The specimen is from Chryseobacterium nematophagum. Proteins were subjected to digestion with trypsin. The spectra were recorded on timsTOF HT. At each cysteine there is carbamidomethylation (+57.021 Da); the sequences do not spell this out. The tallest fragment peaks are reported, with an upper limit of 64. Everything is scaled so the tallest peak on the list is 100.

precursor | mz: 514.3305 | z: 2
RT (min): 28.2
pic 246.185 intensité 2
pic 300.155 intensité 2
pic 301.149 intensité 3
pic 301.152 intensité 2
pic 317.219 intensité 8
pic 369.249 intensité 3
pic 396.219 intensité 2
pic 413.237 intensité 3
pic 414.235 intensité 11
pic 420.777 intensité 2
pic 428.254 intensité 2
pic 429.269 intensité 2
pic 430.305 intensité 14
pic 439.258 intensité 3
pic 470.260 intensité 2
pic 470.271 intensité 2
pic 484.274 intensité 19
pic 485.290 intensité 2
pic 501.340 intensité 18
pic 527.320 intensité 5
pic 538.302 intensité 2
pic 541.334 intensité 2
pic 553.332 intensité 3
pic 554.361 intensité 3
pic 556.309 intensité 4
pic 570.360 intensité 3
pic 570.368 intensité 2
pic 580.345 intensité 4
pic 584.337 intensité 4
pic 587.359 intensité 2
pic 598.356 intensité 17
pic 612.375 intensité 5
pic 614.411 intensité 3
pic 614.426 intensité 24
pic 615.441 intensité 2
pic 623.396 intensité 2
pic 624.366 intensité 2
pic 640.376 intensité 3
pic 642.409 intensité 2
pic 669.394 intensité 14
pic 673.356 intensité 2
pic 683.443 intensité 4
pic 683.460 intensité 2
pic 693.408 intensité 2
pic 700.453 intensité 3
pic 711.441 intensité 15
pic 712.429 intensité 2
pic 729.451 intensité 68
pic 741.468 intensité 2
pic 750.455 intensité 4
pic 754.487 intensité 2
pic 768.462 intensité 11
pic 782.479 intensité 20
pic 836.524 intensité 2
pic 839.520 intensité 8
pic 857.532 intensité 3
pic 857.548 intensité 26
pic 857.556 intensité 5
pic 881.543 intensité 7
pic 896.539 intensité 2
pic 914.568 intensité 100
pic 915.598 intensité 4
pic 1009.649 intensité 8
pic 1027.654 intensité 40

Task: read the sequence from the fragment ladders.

The precursor sits at m/z 514.3305 with charge 2+, so the neutral mass is 1026.646 Da.

From the C-terminus, the y series, with water plus one proton (19.018) as its origin:
y2 246.185: +227.167 = a gap, perhaps K + V
y3 317.219: +71.034 = A
y4 430.305: +113.086 = L/I
y5 501.340: +71.035 = A
y6 614.426: +113.086 = L/I
y7 729.451: +115.025 = D
y8 857.548: +128.097 = K
y9 914.568: +57.020 = G
Remaining mass between the last y ion and MH+: 113.09 = L/I

b series read N-terminus first; origin at a proton (1.007):
b 414.235: +413.228 = a gap, not read here
b 527.320: +113.085 = L/I
b 598.356: +71.036 = A
b 711.441: +113.085 = L/I
b 782.479: +71.038 = A
b 881.543: +99.064 = V
Step from the final b ion to the whole peptide (MH+ - H2O): 128.10 = K

Result: IGKDIALAVK, 1026.644 Da (calculated). The mass differences alone cannot distinguish L from I.

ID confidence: 99%
Identified fragments:
  246.185 y2 +VK
  317.219 y3 +A
  430.305 y4 +L
  501.340 y5 +A
  614.426 y6 +I
  729.451 y7 +D
  857.548 y8 +K
  914.568 y9 +G
  414.235 b4
  527.320 b5 +I
  598.356 b6 +A
  711.441 b7 +L
  782.479 b8 +A
  881.543 b9 +V
  712.429 y7-17
  580.345 b6-18
  570.360 a6
  683.443 a7
  754.487 a8
  1027.654 parent
  300.155 internal DIA
  301.152 internal GKD
  369.249 internal IALA
  413.237 internal DIAL
  428.254 internal KDIA